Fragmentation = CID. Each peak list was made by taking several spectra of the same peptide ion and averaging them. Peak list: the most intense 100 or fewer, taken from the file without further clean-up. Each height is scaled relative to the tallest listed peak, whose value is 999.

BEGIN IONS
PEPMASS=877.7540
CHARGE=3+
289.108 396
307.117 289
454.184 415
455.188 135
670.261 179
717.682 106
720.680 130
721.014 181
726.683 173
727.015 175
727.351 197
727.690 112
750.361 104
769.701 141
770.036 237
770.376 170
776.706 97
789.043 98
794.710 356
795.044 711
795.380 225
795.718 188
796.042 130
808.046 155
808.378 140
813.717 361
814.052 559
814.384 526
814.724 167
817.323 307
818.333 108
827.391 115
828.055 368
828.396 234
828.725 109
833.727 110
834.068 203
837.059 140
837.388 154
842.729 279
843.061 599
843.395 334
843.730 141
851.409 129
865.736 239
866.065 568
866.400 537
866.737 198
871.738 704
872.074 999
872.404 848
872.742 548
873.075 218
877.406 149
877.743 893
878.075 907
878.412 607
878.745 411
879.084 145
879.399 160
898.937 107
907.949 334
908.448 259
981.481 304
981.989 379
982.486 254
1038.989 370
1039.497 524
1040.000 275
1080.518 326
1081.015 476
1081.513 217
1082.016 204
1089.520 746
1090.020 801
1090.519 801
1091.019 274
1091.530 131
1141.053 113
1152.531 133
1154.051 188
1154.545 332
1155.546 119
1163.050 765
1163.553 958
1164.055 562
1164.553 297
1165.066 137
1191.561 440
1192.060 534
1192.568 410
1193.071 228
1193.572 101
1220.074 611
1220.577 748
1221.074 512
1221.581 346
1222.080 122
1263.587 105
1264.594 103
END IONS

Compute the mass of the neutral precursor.
Subtract 1.00728 from the m/z and multiply the result by 3: 2630.240 Da.

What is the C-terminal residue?
Serine, written S.

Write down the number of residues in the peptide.
Length: 24 residues.

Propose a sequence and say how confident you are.
1. LNNWATHLSDPLHTTIFDTFGGSS [high]

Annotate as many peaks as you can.
872.074,parent-H2O+++ 13C
1163.553,b20++ 13C
878.075,parent+++ 13C
877.743,parent+++
872.404,parent-H2O+++ 13C2
1090.020,b19++ 13C
1090.519,b19++ 13C2
1163.050,b20++
1220.577,b22++ 13C
1089.520,b19++
871.738,parent-H2O+++
1220.074,b22++
878.412,parent+++ 13C2
1164.055,b20++ 13C2
872.742,parent-H2O+++ 13C3
1192.060,b21++ 13C
1039.497,b18++ 13C
1221.074,b22++ 13C2
1081.015,b19-NH3++
1191.561,b21++
454.184,y5
878.745,parent+++ 13C3
1192.568,b21++ 13C2
289.108,y4-H2O
981.989,b17++ 13C
1038.989,b18++
1221.581,b22++ 13C3
907.949,b16++
1154.545,b20-NH3++
1080.518,b19-H2O++
817.323,y8
981.481,b17++
1164.553,b20++ 13C3
307.117,y4
1040.000,b18++ 13C2
1091.019,b19++ 13C3
908.448,b16++ 13C
982.486,b17++ 13C2
1193.071,b21++ 13C3
1081.513,b19-NH3++ 13C
1082.016,b19-NH3++ 13C2
1154.051,b20-H2O++
670.261,y7
455.188,y5 13C
1152.531,b10
851.409,b15++
818.333,y8 13C
898.937,b16-H2O++
1263.587,b23++
750.361,b13++